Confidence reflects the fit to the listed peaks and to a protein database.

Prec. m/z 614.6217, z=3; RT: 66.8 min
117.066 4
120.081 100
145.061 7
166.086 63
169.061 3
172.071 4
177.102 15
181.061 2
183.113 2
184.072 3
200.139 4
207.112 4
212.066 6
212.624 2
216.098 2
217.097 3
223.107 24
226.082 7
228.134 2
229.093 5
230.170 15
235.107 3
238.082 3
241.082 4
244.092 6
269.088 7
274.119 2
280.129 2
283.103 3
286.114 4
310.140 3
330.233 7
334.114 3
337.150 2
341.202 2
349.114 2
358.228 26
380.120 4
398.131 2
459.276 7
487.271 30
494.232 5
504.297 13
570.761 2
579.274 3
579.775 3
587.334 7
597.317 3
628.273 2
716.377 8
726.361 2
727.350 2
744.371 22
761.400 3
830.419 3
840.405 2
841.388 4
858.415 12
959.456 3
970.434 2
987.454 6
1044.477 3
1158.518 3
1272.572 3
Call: [+229.1629]-QEQENEGNNIFSGF (99%)
Monoisotopic mass: 1840.8431 Da
Explained intensity: 81%
Backbone bonds with an ion: 11 of 13
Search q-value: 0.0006
Neutral mass: 1840.843 Da
Order not shown by the fragments: Q3-E4, I10-F11
Interpreted peaks:
m/z 166.086: y_1 +F
m/z 223.107: y_2 +G
m/z 310.140: y_3 +S
m/z 358.228: b_1 +[+229.1629]-Q
m/z 487.271: b_2 +E
m/z 744.371: b_4 +QE
m/z 858.415: b_5 +N
m/z 987.454: b_6 +E
m/z 1044.477: b_7 +G
m/z 1158.518: b_8 +N
m/z 1272.572: b_9 +N
m/z 597.317: b_3-H2O
m/z 726.361: b_4-H2O
m/z 727.350: b_4-NH3
m/z 840.405: b_5-H2O
m/z 841.388: b_5-NH3
m/z 970.434: b_6-NH3
m/z 330.233: a_1
m/z 459.276: a_2
m/z 587.334: a_3
m/z 716.377: a_4
m/z 830.419: a_5
m/z 959.456: a_6
m/z 117.066: int(SG-CO)
m/z 145.061: int(SG)
m/z 172.071: int(GN)
m/z 200.139: int(NI-CO)
m/z 207.112: int(FS-CO)
m/z 216.098: int(EN-CO)
m/z 217.097: int(FS-H2O)
m/z 226.082: int(EN-H2O)
m/z 228.134: int(NI)
m/z 229.093: int(NN)
m/z 235.107: int(FS)
m/z 244.092: int(EN)
m/z 286.114: int(GNN)
m/z 120.081: immonium F
m/z 230.170: whole tag

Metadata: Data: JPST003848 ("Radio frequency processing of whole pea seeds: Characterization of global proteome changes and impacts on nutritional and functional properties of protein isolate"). Organism(s): Lathyrus oleraceus subsp. oleraceus. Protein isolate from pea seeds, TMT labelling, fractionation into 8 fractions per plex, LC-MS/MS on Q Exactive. Sample conditions: material: seed protein isolate. Proteolysis: trypsin. Tandem mass spectra were obtained on Q Exactive by means of HCD fragmentation.